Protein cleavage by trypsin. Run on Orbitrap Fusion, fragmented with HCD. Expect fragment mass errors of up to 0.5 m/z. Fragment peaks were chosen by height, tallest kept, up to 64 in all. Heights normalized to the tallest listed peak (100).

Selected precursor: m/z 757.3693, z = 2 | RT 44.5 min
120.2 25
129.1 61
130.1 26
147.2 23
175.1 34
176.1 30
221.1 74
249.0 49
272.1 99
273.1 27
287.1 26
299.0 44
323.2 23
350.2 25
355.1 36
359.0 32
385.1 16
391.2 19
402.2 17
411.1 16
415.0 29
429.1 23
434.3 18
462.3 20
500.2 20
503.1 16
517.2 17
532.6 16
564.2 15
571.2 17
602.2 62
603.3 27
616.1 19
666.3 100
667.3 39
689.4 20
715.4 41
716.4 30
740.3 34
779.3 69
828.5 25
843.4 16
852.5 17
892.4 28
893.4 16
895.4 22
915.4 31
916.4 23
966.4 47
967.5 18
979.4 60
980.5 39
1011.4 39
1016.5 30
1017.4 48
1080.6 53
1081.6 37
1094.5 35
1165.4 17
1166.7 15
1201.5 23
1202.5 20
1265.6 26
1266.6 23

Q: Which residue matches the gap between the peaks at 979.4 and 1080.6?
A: The two peaks differ by 101.2; this matches threonine (T), residue mass 101.0.

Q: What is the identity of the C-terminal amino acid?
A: R = arginine.

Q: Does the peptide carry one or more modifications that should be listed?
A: Yes. Modification(s): oxidation on M10.

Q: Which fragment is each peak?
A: y6 666.3; a2 221.1; y7 779.3; y9 979.4; y10 1080.6; b2 249.0; y9 M+1 980.5; y6 M+1 667.3; y10 M+1 1081.6; y1 175.1; y8 892.4; y12 1265.6; y12 M+1 1266.6; y4 462.3; b4 434.3; b5-H2O 517.2; y8 M+1 893.4

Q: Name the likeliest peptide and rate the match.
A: FTGQTSLLGM[Oxidation]SEAR
Assignment confidence: 0.99

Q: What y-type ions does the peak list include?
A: y1, y4, y6, y7, y8, y9, y10 and y12.